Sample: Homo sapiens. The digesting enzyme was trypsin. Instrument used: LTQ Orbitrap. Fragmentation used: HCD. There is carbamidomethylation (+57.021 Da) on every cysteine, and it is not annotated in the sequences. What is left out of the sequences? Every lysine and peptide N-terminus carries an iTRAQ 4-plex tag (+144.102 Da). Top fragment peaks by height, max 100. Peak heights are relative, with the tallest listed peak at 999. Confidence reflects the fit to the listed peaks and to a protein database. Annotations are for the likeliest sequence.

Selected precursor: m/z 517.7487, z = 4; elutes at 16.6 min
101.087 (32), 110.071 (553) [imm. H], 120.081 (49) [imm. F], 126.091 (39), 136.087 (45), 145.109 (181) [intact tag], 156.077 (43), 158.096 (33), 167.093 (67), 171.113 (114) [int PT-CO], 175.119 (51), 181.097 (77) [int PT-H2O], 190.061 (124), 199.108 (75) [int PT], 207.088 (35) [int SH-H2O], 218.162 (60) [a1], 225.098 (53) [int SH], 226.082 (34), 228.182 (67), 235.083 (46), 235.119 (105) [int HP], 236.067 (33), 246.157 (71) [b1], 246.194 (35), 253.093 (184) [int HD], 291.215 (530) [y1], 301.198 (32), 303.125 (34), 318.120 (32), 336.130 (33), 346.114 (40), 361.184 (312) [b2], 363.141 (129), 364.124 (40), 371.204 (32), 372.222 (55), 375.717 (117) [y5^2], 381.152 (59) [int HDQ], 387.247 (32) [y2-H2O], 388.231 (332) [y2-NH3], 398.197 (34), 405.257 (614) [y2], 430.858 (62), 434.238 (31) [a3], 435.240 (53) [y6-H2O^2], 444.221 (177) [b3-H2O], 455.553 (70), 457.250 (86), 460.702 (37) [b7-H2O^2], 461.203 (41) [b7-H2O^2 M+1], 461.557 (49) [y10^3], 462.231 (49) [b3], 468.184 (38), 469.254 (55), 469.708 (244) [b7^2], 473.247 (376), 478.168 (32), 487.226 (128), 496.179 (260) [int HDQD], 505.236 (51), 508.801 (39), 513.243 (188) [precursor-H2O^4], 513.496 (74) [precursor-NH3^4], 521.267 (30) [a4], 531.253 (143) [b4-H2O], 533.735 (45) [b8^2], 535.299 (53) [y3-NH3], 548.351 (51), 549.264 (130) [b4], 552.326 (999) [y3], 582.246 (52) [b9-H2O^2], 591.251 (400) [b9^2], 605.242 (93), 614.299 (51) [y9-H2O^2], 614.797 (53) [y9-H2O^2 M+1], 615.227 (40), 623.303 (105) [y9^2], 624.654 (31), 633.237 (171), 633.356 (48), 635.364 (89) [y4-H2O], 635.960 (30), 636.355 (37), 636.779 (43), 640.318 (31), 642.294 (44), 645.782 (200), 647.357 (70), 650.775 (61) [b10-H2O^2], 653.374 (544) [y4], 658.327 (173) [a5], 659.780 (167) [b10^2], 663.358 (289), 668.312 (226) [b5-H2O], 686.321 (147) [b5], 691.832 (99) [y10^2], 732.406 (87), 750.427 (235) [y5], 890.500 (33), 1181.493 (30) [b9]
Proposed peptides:
#1 TDTSHHDQDHPTFNK (prob. 99%)
PTMs: only the fixed ones
Chemical formula: C82[13C]6H130N26[15N]2O30
Theoretical neutral mass: 2066.9650 Da
Bond coverage: 14 of 14
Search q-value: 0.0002
Protein: Alpha-1-antitrypsin (SERPINA1, P01009)
Precursor neutral mass: 2066.966 Da
Stretches of unproven order: none